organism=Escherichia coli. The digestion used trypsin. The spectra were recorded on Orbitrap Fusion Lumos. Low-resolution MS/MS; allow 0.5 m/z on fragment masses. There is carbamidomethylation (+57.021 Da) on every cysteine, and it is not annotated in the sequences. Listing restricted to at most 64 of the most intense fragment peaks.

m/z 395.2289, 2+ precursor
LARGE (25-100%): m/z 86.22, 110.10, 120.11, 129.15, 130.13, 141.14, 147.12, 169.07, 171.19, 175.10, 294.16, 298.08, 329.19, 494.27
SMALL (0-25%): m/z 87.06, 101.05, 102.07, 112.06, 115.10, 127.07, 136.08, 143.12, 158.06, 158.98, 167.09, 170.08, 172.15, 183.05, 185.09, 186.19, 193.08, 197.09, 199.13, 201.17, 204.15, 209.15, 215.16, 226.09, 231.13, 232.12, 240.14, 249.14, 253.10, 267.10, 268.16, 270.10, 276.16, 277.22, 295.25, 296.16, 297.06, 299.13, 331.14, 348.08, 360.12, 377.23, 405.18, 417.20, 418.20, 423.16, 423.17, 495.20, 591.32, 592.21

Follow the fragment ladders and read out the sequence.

The precursor sits at m/z 395.2289 with charge 2+, so the neutral mass is 788.443 Da.

y ladder, starting at 19.018 for water plus a proton, read from the C-terminus:
y1 147.12: +128.10 = K/Q
y2 294.16: +147.04 = F
y3 423.17: +129.01 = E
y4 494.27: +71.10 = A
y5 591.32: +97.05 = P
Step from the last y ion to MH+: 198.13 = possibly P + T, or V + V (order not shown)

b series (read from the N-terminus; start 1.007, a proton):
b2 199.13: +198.12 = possibly P + T, or V + V (order not shown)
b3 296.16: +97.03 = P

Sequence with mass gaps: {198.12}PAEF(K/Q).

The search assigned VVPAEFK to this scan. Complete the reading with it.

198.12: VV, 198.137 by calculation
Total: 788.443 Da calculated, 788.443 Da from the precursor.

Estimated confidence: 99%
Ions assigned: 120.11 imm. F, 129.15 y1-H2O, 147.12 y1, 171.19 a2, 199.13 b2, 268.16 a3, 276.16 y2-H2O, 294.16 y2, 296.16 b3, 405.18 y3-H2O, 423.17 y3, 494.27 y4, 495.20 y4 isotope, 591.32 y5, 592.21 y5 isotope